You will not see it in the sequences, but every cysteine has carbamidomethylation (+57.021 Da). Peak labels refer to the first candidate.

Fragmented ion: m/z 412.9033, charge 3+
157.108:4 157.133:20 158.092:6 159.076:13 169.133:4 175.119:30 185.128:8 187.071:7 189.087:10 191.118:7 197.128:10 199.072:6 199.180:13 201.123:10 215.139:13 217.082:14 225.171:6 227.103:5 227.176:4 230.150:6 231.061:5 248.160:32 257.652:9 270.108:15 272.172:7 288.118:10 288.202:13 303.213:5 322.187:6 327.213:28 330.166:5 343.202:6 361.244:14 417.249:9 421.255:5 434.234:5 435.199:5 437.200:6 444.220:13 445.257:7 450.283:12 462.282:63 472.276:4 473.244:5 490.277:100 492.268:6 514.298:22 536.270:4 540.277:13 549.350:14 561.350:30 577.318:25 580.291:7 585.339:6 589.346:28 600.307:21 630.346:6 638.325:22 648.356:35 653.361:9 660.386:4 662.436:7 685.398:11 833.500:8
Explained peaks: y2 = 248.16, y3 = 361.24, y5 = 577.32, y6 = 648.36, b3 = 327.21, b4 = 490.28, b5 = 589.35, b6 = 660.39, y2-H2O = 230.15, y4-H2O = 472.28, y6-H2O = 630.35, a4 = 462.28, a5 = 561.35, int. ASE-H2O = 270.11, int. ASE = 288.12, int. SEI = 330.17
Peptide call: RIGYVASEITK
Chance of being right: 99%
PTMs: none
Cleavages seen: 6 of 10
Species: Ruegeria pomeroyi
Precursor neutral mass: 1235.688 Da
Residues whose order the peaks leave open: R1-G3, S7-E8, T10-K11
Probable second peptide in the scan: ADDTGNLVFRK, charge 3, m/z 412.55; its peaks: b2 = 187.07, y2 = 303.21, y3 = 450.28, y4 = 549.35, y5 = 662.44, y7 = 833.50

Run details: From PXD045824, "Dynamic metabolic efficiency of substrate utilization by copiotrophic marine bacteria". Organisms in this study: Alteromonas macleodii and Ruegeria pomeroyi DSS-3. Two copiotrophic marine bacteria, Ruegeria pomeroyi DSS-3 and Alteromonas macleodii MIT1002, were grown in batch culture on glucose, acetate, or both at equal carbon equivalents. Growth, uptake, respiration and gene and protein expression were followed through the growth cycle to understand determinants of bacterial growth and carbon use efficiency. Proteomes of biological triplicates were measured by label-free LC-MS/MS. The sample: strain: DSS-3; material: cells; medium: acetate. Cleaved with trypsin. Mass spectrometer: Orbitrap Fusion.